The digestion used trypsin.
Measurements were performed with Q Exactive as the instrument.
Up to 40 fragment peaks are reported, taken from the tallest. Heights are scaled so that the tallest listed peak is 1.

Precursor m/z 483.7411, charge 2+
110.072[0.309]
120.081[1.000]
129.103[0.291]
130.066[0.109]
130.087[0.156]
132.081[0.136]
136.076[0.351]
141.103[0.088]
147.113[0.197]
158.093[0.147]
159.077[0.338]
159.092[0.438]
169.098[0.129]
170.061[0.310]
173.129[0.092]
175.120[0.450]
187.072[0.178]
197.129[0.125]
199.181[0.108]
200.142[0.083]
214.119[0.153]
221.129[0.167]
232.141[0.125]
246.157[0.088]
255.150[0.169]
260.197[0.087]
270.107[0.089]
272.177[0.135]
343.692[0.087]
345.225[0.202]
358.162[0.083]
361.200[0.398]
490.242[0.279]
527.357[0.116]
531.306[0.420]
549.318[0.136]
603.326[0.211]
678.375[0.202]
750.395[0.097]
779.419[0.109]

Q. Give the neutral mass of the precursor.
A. With 1.00728 as the proton mass, (m/z − 1.00728) × 2 = 965.468 Da.

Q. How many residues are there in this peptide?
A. It contains 7 residues.

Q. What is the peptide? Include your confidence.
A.
  ESFLEWR (prob. 90%)

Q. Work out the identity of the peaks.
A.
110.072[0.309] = n/a
120.081[1.000] = Imm-F
129.103[0.291] = n/a
130.066[0.109] = n/a
130.087[0.156] = n/a
132.081[0.136] = n/a
136.076[0.351] = n/a
141.103[0.088] = n/a
147.113[0.197] = n/a
158.093[0.147] = y1-NH3
159.077[0.338] = n/a
159.092[0.438] = Imm-W
169.098[0.129] = n/a
170.061[0.310] = n/a
173.129[0.092] = n/a
175.120[0.450] = y1
187.072[0.178] = n/a
197.129[0.125] = n/a
199.181[0.108] = n/a
200.142[0.083] = n/a
214.119[0.153] = n/a
221.129[0.167] = n/a
232.141[0.125] = n/a
246.157[0.088] = n/a
255.150[0.169] = n/a
260.197[0.087] = n/a
270.107[0.089] = n/a
272.177[0.135] = n/a
343.692[0.087] = n/a
345.225[0.202] = n/a
358.162[0.083] = n/a
361.200[0.398] = y2
490.242[0.279] = y3
527.357[0.116] = n/a
531.306[0.420] = n/a
549.318[0.136] = n/a
603.326[0.211] = y4
678.375[0.202] = n/a
750.395[0.097] = y5
779.419[0.109] = n/a

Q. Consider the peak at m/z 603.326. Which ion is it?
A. The peak at m/z 603.326 is assigned to y4, which represents the last 4 residues (LEWR), charge 1+.